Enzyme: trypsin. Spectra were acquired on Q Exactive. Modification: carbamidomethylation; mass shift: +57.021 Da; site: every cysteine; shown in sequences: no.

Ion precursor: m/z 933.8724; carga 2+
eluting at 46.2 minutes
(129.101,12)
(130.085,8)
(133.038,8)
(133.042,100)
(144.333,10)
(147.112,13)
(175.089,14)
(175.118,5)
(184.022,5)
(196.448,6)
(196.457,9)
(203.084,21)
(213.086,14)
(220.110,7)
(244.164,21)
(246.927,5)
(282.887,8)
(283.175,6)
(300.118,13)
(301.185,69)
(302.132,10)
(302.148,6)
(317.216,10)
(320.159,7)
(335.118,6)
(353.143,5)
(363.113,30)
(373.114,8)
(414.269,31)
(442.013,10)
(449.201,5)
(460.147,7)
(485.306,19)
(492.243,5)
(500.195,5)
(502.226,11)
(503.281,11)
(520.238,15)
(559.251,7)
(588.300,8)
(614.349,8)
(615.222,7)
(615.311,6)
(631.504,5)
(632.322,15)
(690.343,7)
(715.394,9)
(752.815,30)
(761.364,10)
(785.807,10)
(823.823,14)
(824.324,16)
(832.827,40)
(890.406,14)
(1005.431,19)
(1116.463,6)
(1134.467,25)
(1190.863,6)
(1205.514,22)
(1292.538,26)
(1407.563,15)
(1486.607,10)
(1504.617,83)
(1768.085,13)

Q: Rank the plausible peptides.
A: AMCPDSAEDEEEGEGLK, 99%

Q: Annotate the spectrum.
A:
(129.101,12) y1-18
(130.085,8) y1-17
(133.038,8) unassigned
(133.042,100) imm(C(cam))
(144.333,10) unassigned
(147.112,13) y1
(175.089,14) a2
(175.118,5) unassigned
(184.022,5) unassigned
(196.448,6) unassigned
(196.457,9) unassigned
(203.084,21) b2
(213.086,14) int(PD)
(220.110,7) unassigned
(244.164,21) unassigned
(246.927,5) unassigned
(282.887,8) unassigned
(283.175,6) unassigned
(300.118,13) int(PDS)
(301.185,69) unassigned
(302.132,10) unassigned
(302.148,6) unassigned
(317.216,10) y3
(320.159,7) unassigned
(335.118,6) a3
(353.143,5) unassigned
(363.113,30) b3
(373.114,8) int(CPD)
(414.269,31) unassigned
(442.013,10) unassigned
(449.201,5) unassigned
(460.147,7) int(CPDS)
(485.306,19) unassigned
(492.243,5) unassigned
(500.195,5) int(PDSAE)
(502.226,11) unassigned
(503.281,11) y5
(520.238,15) unassigned
(559.251,7) unassigned
(588.300,8) unassigned
(614.349,8) unassigned
(615.222,7) int(PDSAED)
(615.311,6) unassigned
(631.504,5) unassigned
(632.322,15) y6
(690.343,7) unassigned
(715.394,9) unassigned
(752.815,30) y14^2
(761.364,10) y7
(785.807,10) unassigned
(823.823,14) y15-18^2
(824.324,16) y15-17^2
(832.827,40) y15^2
(890.406,14) y8
(1005.431,19) y9
(1116.463,6) y10-18
(1134.467,25) y10
(1190.863,6) unassigned
(1205.514,22) y11
(1292.538,26) y12
(1407.563,15) y13
(1486.607,10) y14-18
(1504.617,83) y14
(1768.085,13) unassigned

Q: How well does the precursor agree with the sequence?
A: The error is +0.4 ppm, given a calculated m/z of 933.8720.

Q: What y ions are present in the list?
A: y1, y3, y5, y6, y7, y8, y9, y10, y11, y12, y13, y14 and y15.

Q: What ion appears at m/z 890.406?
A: m/z 890.406 is due to y8, that is, the last 8 residues (EEEGEGLK), charge 1+.